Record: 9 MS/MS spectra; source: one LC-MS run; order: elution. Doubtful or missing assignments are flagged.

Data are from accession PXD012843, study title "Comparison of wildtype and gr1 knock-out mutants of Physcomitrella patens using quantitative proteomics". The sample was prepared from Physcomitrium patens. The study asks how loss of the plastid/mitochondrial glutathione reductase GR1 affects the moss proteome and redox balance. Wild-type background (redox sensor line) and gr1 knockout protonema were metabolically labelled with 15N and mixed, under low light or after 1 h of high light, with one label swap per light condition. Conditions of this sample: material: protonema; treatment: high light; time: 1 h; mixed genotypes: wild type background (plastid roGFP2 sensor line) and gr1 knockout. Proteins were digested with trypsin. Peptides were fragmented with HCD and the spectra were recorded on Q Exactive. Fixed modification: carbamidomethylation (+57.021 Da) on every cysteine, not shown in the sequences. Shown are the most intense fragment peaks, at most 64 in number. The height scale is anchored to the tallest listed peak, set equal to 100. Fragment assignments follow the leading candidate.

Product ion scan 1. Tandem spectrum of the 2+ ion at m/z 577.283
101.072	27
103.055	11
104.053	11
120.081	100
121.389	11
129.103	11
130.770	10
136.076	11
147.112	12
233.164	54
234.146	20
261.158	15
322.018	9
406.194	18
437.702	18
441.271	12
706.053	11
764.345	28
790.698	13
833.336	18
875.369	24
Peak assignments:
mz,ion
147.112,y_1 +K
234.146,y_2 +S
406.194,y_4 +GD
764.345,y_7 +TEQ
261.158,b_2 +FL
129.103,y_1-18
875.369,y_8-17
437.702,y_8-18^2
233.164,a_2
101.072,imm Q
120.081,imm F
Best hit: FLQTEQGDSK via the M+1 peak
Est. probability: 99%
Lower-ranked matches: nothing close
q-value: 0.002

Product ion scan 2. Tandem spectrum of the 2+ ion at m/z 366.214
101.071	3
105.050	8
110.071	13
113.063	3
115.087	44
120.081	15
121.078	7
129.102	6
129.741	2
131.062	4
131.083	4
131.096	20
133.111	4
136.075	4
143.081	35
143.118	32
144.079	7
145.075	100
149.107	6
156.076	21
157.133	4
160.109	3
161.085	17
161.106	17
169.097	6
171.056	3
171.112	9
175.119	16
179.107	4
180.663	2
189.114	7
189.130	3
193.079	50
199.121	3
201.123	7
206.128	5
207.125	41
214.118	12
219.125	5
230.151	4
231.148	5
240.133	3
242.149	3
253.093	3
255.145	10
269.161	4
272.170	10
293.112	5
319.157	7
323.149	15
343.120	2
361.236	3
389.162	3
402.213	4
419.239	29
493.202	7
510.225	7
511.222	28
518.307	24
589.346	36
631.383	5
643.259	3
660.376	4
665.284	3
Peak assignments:
mz,ion
175.119,y_1 +R
272.170,y_2 +P
419.239,y_3 +F
518.307,y_4 +V
589.346,y_5 +A
660.376,y_6 +A
143.081,b_2 +AA
214.118,b_3 +A
255.145,y_2-17
402.213,y_3-17
115.087,a_2
242.149,int AAV
120.081,imm F
Best hit: AAAVFPR
Est. probability: 99%
Lower-ranked matches: nothing close
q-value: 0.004

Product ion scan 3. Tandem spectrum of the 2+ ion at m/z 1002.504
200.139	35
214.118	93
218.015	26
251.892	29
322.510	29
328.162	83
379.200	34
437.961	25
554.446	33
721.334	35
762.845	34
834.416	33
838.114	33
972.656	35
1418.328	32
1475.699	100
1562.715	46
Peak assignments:
mz,ion
721.334,y_6
834.416,y_7 +L
214.118,b_2 +VN
328.162,b_3 +N
Best hit: VNNLSPEVQSTLSETEQK via the M+1 peak
Est. probability: 90%
Lower-ranked matches: nothing close
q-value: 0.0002

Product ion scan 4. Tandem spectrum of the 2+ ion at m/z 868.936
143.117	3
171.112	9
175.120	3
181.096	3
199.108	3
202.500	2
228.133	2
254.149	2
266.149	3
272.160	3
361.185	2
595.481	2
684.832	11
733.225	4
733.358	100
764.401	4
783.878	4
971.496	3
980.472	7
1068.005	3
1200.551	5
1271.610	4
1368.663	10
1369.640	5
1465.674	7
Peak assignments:
mz,ion
175.120,y_1 +R
764.401,y_7
980.472,y_9 +SE
1200.551,y_11 +GY
1271.610,y_12 +A
1368.663,y_13 +P
684.832,y_13^2
733.358,y_14^2 +P
783.878,y_15^2 +T
171.112,b_2 +GL
272.160,b_3 +T
254.149,b_3-18
143.117,a_2
181.096,int TP-18
199.108,int TP
228.133,int NL
266.149,int PPA
Best hit: GLTPPAGYSEGFTGNLR
Est. probability: 99%
Lower-ranked matches: nothing close
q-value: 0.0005

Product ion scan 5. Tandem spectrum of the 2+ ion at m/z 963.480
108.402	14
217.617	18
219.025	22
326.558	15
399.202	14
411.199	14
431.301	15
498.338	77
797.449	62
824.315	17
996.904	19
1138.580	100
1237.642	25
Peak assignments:
mz,ion
498.338,y_4
797.449,y_7 +PSD
1138.580,y_10 +PED
1237.642,y_11 +V
Best hit: GQTQAMAVPEDPSDPLLR via the M+1 peak
Est. probability: 60%
Lower-ranked matches: nothing close

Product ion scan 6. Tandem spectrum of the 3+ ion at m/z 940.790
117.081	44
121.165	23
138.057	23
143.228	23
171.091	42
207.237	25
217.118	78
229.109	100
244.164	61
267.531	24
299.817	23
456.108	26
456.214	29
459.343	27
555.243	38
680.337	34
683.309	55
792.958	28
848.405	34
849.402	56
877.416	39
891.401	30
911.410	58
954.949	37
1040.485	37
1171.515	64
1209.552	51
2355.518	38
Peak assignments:
mz,ion
244.164,y_2 +PK
877.416,y_9
1040.485,y_10 +Y
1171.515,y_11 +M
680.337,b_6
Best hit: NVHDLTPPSASDISTIMYTSGTTGEPK via the M+1 peak
Est. probability: 60%
Lower-ranked matches: nothing close

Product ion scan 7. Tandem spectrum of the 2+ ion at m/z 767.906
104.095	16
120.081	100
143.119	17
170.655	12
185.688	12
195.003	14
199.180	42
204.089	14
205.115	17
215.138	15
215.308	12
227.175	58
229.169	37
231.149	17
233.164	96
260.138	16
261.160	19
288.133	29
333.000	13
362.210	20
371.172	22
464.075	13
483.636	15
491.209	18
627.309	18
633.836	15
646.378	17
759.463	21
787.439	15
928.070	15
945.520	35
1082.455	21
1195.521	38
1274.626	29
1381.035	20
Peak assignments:
mz,ion
646.378,y_6
759.463,y_7 +L
945.520,y_9 +GE
1274.626,y_12 +DDV
261.160,b_2 +FI
491.209,b_4 +DD
233.164,a_2
120.081,imm F
Best hit: FIDDVGELGLIESK
Est. probability: 85%
Lower-ranked matches: nothing close
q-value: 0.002

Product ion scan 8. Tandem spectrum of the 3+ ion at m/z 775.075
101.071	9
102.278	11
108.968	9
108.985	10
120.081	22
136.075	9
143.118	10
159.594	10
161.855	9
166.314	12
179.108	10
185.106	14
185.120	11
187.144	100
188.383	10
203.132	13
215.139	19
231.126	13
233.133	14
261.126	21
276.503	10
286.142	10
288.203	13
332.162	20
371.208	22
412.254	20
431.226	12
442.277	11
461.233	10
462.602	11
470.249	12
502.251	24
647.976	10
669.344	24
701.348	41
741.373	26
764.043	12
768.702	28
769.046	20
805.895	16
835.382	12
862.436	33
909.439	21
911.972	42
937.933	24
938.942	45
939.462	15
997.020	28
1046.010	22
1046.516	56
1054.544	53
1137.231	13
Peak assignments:
mz,ion
288.203,y_2 +IR
741.373,y_11^2
805.895,y_12^2 +E
862.436,y_13^2 +L
911.972,y_14^2 +V
997.020,y_16^2 +GL
1054.544,y_17^2 +D
215.139,b_2 +TL
187.144,a_2
286.142,int LDG
136.075,imm Y
Best hit: TLDGLVLEPLREENYYEIR via the M+1 peak
Est. probability: 90%
Lower-ranked matches: nothing close
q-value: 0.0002

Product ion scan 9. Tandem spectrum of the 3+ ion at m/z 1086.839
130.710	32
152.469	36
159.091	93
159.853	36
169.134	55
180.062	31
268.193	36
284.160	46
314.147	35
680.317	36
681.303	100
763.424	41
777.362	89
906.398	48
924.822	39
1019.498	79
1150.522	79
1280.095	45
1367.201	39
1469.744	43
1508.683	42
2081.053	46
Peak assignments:
mz,ion
680.317,y_6
777.362,y_7 +P
906.398,y_8 +E
1019.498,y_9 +I
1150.522,y_10 +M
284.160,int PVS
159.091,imm W
Best hit: LMDYGYHAPTMSWPVSGTLMIEPTESESK via the M+1 peak
Est. probability: 60%
Lower-ranked matches: nothing close